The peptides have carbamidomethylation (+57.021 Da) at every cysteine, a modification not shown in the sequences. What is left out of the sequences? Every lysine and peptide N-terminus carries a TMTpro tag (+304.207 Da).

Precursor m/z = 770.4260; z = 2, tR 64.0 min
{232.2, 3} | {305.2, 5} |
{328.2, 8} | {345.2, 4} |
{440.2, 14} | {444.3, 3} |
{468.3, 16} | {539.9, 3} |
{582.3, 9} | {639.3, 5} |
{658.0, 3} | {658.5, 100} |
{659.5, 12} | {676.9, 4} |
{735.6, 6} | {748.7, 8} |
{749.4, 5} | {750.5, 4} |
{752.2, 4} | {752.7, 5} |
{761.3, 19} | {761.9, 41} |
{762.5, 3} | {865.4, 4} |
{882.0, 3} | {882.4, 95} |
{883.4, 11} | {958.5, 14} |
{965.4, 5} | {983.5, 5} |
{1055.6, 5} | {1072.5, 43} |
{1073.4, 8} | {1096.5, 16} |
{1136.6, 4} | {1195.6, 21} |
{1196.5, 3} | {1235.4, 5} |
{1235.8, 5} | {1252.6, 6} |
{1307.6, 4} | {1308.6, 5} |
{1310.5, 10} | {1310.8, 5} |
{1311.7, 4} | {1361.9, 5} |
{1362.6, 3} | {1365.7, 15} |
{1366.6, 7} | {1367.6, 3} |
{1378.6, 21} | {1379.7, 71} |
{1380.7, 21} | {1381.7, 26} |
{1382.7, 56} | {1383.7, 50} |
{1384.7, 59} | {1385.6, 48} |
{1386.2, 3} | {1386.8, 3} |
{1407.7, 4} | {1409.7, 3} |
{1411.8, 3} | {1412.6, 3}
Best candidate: YNGQDTIVGLR
Probability correct: 0.99
Formula: C61[13C]7H111N17[15N]2O21
Calculated mass: 1538.8377 Da
Mass error: -0.2 ppm
Matched intensity: 48%
Organism: Streptomyces formicae
Observed mass: 1538.837 Da
Order not fixed by the main ion series: Q4-D5
Assignments:
{232.2, 3} unknown | {305.2, 5} unknown |
{328.2, 8} y3-NH3 | {345.2, 4} y3 |
{440.2, 14} a1 | {444.3, 3} y4 |
{468.3, 16} b1 | {539.9, 3} unknown |
{582.3, 9} b2 | {639.3, 5} b3 |
{658.0, 3} unknown | {658.5, 100} y6 |
{659.5, 12} y6 M+1 | {676.9, 4} unknown |
{735.6, 6} unknown | {748.7, 8} unknown |
{749.4, 5} unknown | {750.5, 4} unknown |
{752.2, 4} unknown | {752.7, 5} unknown |
{761.3, 19} unknown | {761.9, 41} p-H2O^2 |
{762.5, 3} unknown | {865.4, 4} b5-NH3 |
{882.0, 3} unknown | {882.4, 95} b5 |
{883.4, 11} b5 M+1 | {958.5, 14} y9 |
{965.4, 5} b6-H2O | {983.5, 5} b6 |
{1055.6, 5} y10-NH3 | {1072.5, 43} y10 |
{1073.4, 8} y10 M+1 | {1096.5, 16} b7 |
{1136.6, 4} unknown | {1195.6, 21} b8 |
{1196.5, 3} b8 M+1 | {1235.4, 5} unknown |
{1235.8, 5} unknown | {1252.6, 6} b9 |
{1307.6, 4} unknown | {1308.6, 5} unknown |
{1310.5, 10} unknown | {1310.8, 5} unknown |
{1311.7, 4} unknown | {1361.9, 5} unknown |
{1362.6, 3} unknown | {1365.7, 15} b10 |
{1366.6, 7} b10 M+1 | {1367.6, 3} unknown |
{1378.6, 21} unknown | {1379.7, 71} unknown |
{1380.7, 21} unknown | {1381.7, 26} unknown |
{1382.7, 56} unknown | {1383.7, 50} unknown |
{1384.7, 59} unknown | {1385.6, 48} unknown |
{1386.2, 3} unknown | {1386.8, 3} unknown |
{1407.7, 4} unknown | {1409.7, 3} unknown |
{1411.8, 3} unknown | {1412.6, 3} unknown

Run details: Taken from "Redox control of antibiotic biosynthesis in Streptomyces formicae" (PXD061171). The sample was taken from Streptomyces formicae. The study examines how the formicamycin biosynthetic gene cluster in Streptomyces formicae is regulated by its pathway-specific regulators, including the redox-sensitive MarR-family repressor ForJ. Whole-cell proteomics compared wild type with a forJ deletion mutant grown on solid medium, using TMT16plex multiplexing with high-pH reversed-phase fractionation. Experimental condition: material: whole-cell biomass; medium: SFM agar; time: 5 days growth. Digestion of the proteins employed trypsin. Fragment spectra were generated by CID and measured on Orbitrap Eclipse. The fragment scans are low resolution (about ±0.5 m/z).